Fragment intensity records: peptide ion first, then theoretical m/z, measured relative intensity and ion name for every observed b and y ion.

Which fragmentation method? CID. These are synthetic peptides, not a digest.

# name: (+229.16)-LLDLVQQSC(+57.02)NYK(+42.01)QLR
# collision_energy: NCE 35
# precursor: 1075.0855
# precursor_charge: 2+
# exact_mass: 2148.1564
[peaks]
1) mz[343.254] = 110 = b1
2) mz[416.262] = 30 = y3
3) mz[456.338] = 120 = b2
4) mz[571.365] = 999 = b3
5) mz[586.367] = 70 = y4
6) mz[683.830] = 30 = y10++
7) mz[684.449] = 420 = b4
8) mz[749.430] = 80 = y5
9) mz[783.518] = 440 = b5
10) mz[863.473] = 80 = y6
11) mz[911.576] = 270 = b6
12) mz[1023.504] = 120 = y7
13) mz[1039.635] = 190 = b7
14) mz[1110.536] = 370 = y8
15) mz[1126.667] = 70 = b8
16) mz[1238.595] = 310 = y9
17) mz[1286.698] = 30 = b9
18) mz[1366.653] = 559 = y10
19) mz[1400.740] = 60 = b10
20) mz[1465.722] = 270 = y11
21) mz[1563.804] = 80 = b11
22) mz[1578.806] = 609 = y12
23) mz[1693.833] = 180 = y13
24) mz[1733.909] = 50 = b12
25) mz[1806.917] = 130 = y14
26) mz[1861.968] = 30 = b13
27) mz[1975.052] = 60 = b14

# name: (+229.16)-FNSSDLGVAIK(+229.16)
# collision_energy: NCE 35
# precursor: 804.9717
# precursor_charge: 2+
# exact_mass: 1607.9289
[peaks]
1) mz[358.747] = 10 = y5++
2) mz[376.276] = 360 = y1
3) mz[377.239] = 140 = b1
4) mz[489.360] = 210 = y2
5) mz[491.282] = 90 = b2
6) mz[559.835] = 20 = y9++
7) mz[560.397] = 370 = y3
8) mz[578.314] = 80 = b3
9) mz[659.465] = 80 = y4
10) mz[665.346] = 60 = b4
11) mz[716.487] = 290 = y5
12) mz[780.373] = 999 = b5
13) mz[829.571] = 719 = y6
14) mz[893.457] = 190 = b6
15) mz[944.598] = 90 = y7
16) mz[950.478] = 240 = b7
17) mz[1031.630] = 100 = y8
18) mz[1049.547] = 310 = b8
19) mz[1118.662] = 100 = y9
20) mz[1120.584] = 310 = b9
21) mz[1232.705] = 150 = y10
22) mz[1233.668] = 290 = b10

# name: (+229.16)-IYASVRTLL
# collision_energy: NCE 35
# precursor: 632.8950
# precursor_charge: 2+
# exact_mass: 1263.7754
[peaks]
1) mz[245.186] = 12 = y2
2) mz[343.254] = 373 = b1
3) mz[344.721] = 48 = y6++
4) mz[460.282] = 566 = b6++
5) mz[502.335] = 325 = y4
6) mz[506.318] = 205 = b2
7) mz[510.806] = 289 = b7++
8) mz[567.348] = 313 = b8++
9) mz[577.355] = 939 = b3
10) mz[601.403] = 72 = y5
11) mz[664.387] = 241 = b4
12) mz[688.435] = 144 = y6
13) mz[759.472] = 277 = y7
14) mz[763.455] = 205 = b5
15) mz[922.536] = 999 = y8

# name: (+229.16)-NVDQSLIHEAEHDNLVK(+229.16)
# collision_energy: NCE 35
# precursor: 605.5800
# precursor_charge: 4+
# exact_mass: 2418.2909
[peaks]
1) mz[294.718] = 10 = y3++
2) mz[344.213] = 30 = b1
3) mz[376.276] = 659 = y1
4) mz[385.550] = 10 = y8+++
5) mz[428.565] = 10 = y9+++
6) mz[443.282] = 60 = b2
7) mz[474.251] = 200 = y10+++
8) mz[475.344] = 789 = y2
9) mz[477.782] = 80 = y6++
10) mz[511.946] = 60 = y11+++
11) mz[534.941] = 120 = b12+++
12) mz[542.303] = 20 = y7++
13) mz[549.640] = 50 = y12+++
14) mz[558.308] = 240 = b3
15) mz[568.817] = 130 = b8++
16) mz[573.283] = 639 = b13+++
17) mz[577.822] = 240 = y8++
18) mz[588.428] = 230 = y3
19) mz[611.297] = 689 = b14+++
20) mz[621.337] = 70 = y14+++
21) mz[633.338] = 210 = b9++
22) mz[642.343] = 80 = y9++
23) mz[648.992] = 999 = b15+++
24) mz[659.680] = 30 = y15+++
25) mz[668.857] = 50 = b10++
26) mz[682.015] = 140 = b16+++
27) mz[686.367] = 60 = b4
28) mz[692.702] = 20 = y16+++
29) mz[702.471] = 190 = y4
30) mz[710.873] = 210 = y10++
31) mz[733.378] = 200 = b11++
32) mz[767.415] = 160 = y11++
33) mz[773.399] = 120 = b5
34) mz[801.907] = 120 = b12++
35) mz[817.498] = 50 = y5
36) mz[823.957] = 50 = y12++
37) mz[859.421] = 70 = b13++
38) mz[867.473] = 50 = y13++
39) mz[886.483] = 120 = b6
40) mz[916.442] = 80 = b14++
41) mz[954.557] = 10 = y6
42) mz[972.984] = 30 = b15++
43) mz[999.567] = 130 = b7

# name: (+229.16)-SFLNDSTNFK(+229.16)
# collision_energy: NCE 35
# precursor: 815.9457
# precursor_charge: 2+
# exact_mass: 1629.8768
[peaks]
1) mz[317.202] = 110 = b1
2) mz[376.276] = 150 = y1
3) mz[464.271] = 190 = b2
4) mz[523.344] = 150 = y2
5) mz[527.772] = 20 = y7++
6) mz[577.355] = 200 = b3
7) mz[637.387] = 120 = y3
8) mz[691.398] = 220 = b4
9) mz[738.435] = 150 = y4
10) mz[806.425] = 909 = b5
11) mz[825.467] = 999 = y5
12) mz[893.457] = 70 = b6
13) mz[940.494] = 270 = y6
14) mz[994.504] = 40 = b7
15) mz[1054.537] = 240 = y7
16) mz[1108.547] = 90 = b8
17) mz[1167.621] = 120 = y8
18) mz[1255.616] = 80 = b9
19) mz[1314.689] = 90 = y9

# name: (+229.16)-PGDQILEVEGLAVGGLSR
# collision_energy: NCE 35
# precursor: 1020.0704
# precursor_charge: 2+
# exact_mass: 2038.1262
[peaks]
1) mz[384.244] = 40 = b2
2) mz[432.257] = 20 = y4
3) mz[489.278] = 120 = y5
4) mz[499.271] = 999 = b3
5) mz[588.346] = 70 = y6
6) mz[627.330] = 250 = b4
7) mz[659.383] = 110 = y7
8) mz[740.414] = 300 = b5
9) mz[772.468] = 60 = y8
10) mz[829.489] = 589 = y9
11) mz[853.498] = 260 = b6
12) mz[856.963] = 20 = y17++
13) mz[958.532] = 220 = y10
14) mz[982.541] = 460 = b7
15) mz[1057.600] = 380 = y11
16) mz[1081.609] = 200 = b8
17) mz[1186.643] = 240 = y12
18) mz[1210.652] = 320 = b9
19) mz[1267.673] = 120 = b10
20) mz[1299.727] = 350 = y13
21) mz[1380.757] = 110 = b11
22) mz[1412.811] = 150 = y14
23) mz[1451.794] = 130 = b12
24) mz[1540.869] = 719 = y15
25) mz[1550.863] = 110 = b13
26) mz[1607.884] = 20 = b14
27) mz[1655.896] = 40 = y16
28) mz[1664.906] = 20 = b15
29) mz[1712.918] = 30 = y17
30) mz[1777.990] = 20 = b16
31) mz[1865.022] = 70 = b17

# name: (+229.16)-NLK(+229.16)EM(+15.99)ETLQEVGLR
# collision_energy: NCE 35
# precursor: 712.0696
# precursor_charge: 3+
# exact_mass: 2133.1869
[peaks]
1) mz[288.203] = 20 = y2
2) mz[344.213] = 90 = b1
3) mz[345.224] = 80 = y3
4) mz[407.781] = 140 = b3++
5) mz[444.293] = 639 = y4
6) mz[457.297] = 60 = b2
7) mz[458.267] = 170 = y8++
8) mz[472.302] = 619 = b4++
9) mz[522.788] = 60 = y9++
10) mz[545.820] = 100 = b5++
11) mz[573.336] = 100 = y5
12) mz[596.306] = 40 = y10++
13) mz[610.341] = 270 = b6++
14) mz[660.827] = 240 = y11++
15) mz[701.394] = 170 = y6
16) mz[717.407] = 40 = b8++
17) mz[781.437] = 210 = b9++
18) mz[814.555] = 480 = b3
19) mz[839.456] = 100 = y12++
20) mz[845.958] = 999 = b10++
21) mz[895.492] = 120 = b11++
22) mz[895.998] = 330 = y13++
23) mz[915.526] = 270 = y8
24) mz[924.003] = 230 = b12++
25) mz[943.598] = 50 = b4
26) mz[980.545] = 220 = b13++
27) mz[1044.568] = 90 = y9
28) mz[1191.604] = 70 = y10
29) mz[1320.646] = 30 = y11

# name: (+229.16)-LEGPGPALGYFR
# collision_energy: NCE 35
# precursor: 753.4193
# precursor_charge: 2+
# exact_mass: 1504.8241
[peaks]
1) mz[322.187] = 10 = y2
2) mz[343.254] = 280 = b1
3) mz[472.297] = 659 = b2
4) mz[485.251] = 20 = y3
5) mz[529.318] = 230 = b3
6) mz[542.272] = 140 = y4
7) mz[626.371] = 40 = b4
8) mz[655.356] = 90 = y5
9) mz[683.393] = 170 = b5
10) mz[726.393] = 20 = y6
11) mz[780.445] = 20 = b6
12) mz[823.446] = 200 = y7
13) mz[851.482] = 270 = b7
14) mz[880.468] = 70 = y8
15) mz[964.567] = 230 = b8
16) mz[977.520] = 390 = y9
17) mz[1021.588] = 160 = b9
18) mz[1034.542] = 999 = y10
19) mz[1163.584] = 430 = y11
20) mz[1184.651] = 160 = b10
21) mz[1331.720] = 140 = b11

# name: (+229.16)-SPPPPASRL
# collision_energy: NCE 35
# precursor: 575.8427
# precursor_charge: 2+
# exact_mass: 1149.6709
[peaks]
1) mz[288.203] = 20 = y2
2) mz[317.202] = 519 = b1
3) mz[320.692] = 90 = y6++
4) mz[369.219] = 80 = y7++
5) mz[375.235] = 10 = y3
6) mz[414.255] = 30 = b2
7) mz[417.745] = 210 = y8++
8) mz[446.272] = 20 = y4
9) mz[510.295] = 220 = b8++
10) mz[511.308] = 190 = b3
11) mz[543.325] = 210 = y5
12) mz[640.378] = 80 = y6
13) mz[737.430] = 110 = y7
14) mz[776.450] = 70 = b6
15) mz[834.483] = 999 = y8
16) mz[863.482] = 30 = b7

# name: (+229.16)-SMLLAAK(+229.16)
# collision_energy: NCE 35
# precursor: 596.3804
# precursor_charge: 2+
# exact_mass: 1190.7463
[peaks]
1) mz[316.221] = 20 = y4++
2) mz[317.202] = 280 = b1
3) mz[376.276] = 689 = y1
4) mz[447.313] = 689 = y2
5) mz[448.243] = 619 = b2
6) mz[518.350] = 999 = y3
7) mz[561.327] = 939 = b3
8) mz[631.434] = 869 = y4
9) mz[674.411] = 829 = b4
10) mz[744.518] = 470 = y5
11) mz[745.448] = 749 = b5
12) mz[816.485] = 420 = b6
13) mz[875.559] = 360 = y6

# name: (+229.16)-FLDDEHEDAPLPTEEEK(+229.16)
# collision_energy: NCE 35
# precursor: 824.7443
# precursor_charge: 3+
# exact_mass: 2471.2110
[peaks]
1) mz[376.276] = 40 = y1
2) mz[377.239] = 10 = b1
3) mz[481.256] = 200 = y6++
4) mz[493.743] = 110 = b6++
5) mz[505.318] = 50 = y2
6) mz[558.264] = 140 = b7++
7) mz[586.324] = 70 = y8++
8) mz[605.350] = 80 = b3
9) mz[615.777] = 500 = b8++
10) mz[621.843] = 60 = y9++
11) mz[634.361] = 100 = y3
12) mz[651.296] = 999 = b9++
13) mz[699.822] = 300 = b10++
14) mz[720.377] = 230 = b4
15) mz[743.877] = 30 = y11++
16) mz[756.364] = 519 = b11++
17) mz[763.404] = 70 = y4
18) mz[804.891] = 20 = b12++
19) mz[812.407] = 30 = y12++
20) mz[849.419] = 90 = b5
21) mz[855.415] = 10 = b13++
22) mz[864.451] = 50 = y5
23) mz[876.928] = 40 = y13++
24) mz[919.936] = 50 = b14++
25) mz[934.442] = 40 = y14++
26) mz[961.504] = 819 = y6
27) mz[984.457] = 30 = b15++
28) mz[986.478] = 50 = b6
29) mz[1048.979] = 60 = b16++
30) mz[1074.588] = 50 = y7
31) mz[1115.521] = 10 = b7
32) mz[1171.641] = 390 = y8
33) mz[1230.548] = 50 = b8
34) mz[1242.678] = 70 = y9
35) mz[1301.585] = 130 = b9
36) mz[1357.705] = 40 = y10
37) mz[1511.722] = 30 = b11

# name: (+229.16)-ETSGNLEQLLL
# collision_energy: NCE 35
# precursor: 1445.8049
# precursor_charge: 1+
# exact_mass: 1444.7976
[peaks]
1) mz[460.260] = 10 = b2
2) mz[547.292] = 20 = b3
3) mz[604.314] = 20 = b4
4) mz[718.357] = 110 = b5
5) mz[831.441] = 120 = b6
6) mz[960.484] = 300 = b7
7) mz[1087.599] = 40 = y10
8) mz[1088.542] = 509 = b8
9) mz[1201.626] = 819 = b9
10) mz[1314.710] = 999 = b10

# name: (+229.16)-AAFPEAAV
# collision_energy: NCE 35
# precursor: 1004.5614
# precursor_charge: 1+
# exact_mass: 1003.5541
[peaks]
1) mz[301.207] = 80 = b1
2) mz[372.244] = 330 = b2
3) mz[486.256] = 70 = y5
4) mz[519.313] = 999 = b3
5) mz[616.366] = 30 = b4
6) mz[633.324] = 70 = y6
7) mz[745.408] = 539 = b5
8) mz[816.445] = 739 = b6
9) mz[887.482] = 909 = b7

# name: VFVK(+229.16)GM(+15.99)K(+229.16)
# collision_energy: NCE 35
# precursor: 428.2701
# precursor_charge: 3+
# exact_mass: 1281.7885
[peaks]
1) mz[247.144] = 380 = b2
2) mz[262.159] = 10 = y2++
3) mz[290.670] = 80 = y3++
4) mz[346.213] = 999 = b3
5) mz[352.239] = 300 = b4++
6) mz[376.276] = 290 = y1
7) mz[380.750] = 60 = b5++
8) mz[454.267] = 160 = b6++
9) mz[469.299] = 769 = y4++
10) mz[518.833] = 989 = y5++
11) mz[523.311] = 100 = y2
12) mz[580.333] = 330 = y3
13) mz[592.367] = 30 = y6++
14) mz[703.470] = 20 = b4